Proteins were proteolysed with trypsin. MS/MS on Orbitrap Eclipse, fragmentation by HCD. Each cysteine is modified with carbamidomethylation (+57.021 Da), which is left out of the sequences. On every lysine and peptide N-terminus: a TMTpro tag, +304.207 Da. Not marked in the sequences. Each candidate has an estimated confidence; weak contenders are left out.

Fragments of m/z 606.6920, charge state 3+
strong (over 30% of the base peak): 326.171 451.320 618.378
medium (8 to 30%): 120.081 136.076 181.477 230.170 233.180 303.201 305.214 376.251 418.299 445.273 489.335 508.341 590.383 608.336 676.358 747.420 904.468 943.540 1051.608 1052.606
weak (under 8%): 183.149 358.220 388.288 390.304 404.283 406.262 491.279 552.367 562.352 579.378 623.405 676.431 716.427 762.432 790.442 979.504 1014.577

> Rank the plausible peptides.
LAEPLDAAQPGK 99%

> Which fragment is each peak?
303.201,y3^2
305.214,cleaved tag
326.171,PLD internal
390.304,a1
418.299,b1
451.320,y1
489.335,b2
508.341,y2
590.383,a3
618.378,b3
716.427,y4-17
943.540,b6
1014.577,b7

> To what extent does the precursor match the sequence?
The error is -0.1 ppm relative to the theoretical m/z of 606.6921.

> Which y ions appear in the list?
y1, y2 and y3.

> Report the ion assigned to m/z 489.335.
The ion b2 gives the peak at m/z 489.335; it corresponds to the first 2 residues (LA), charge 1+.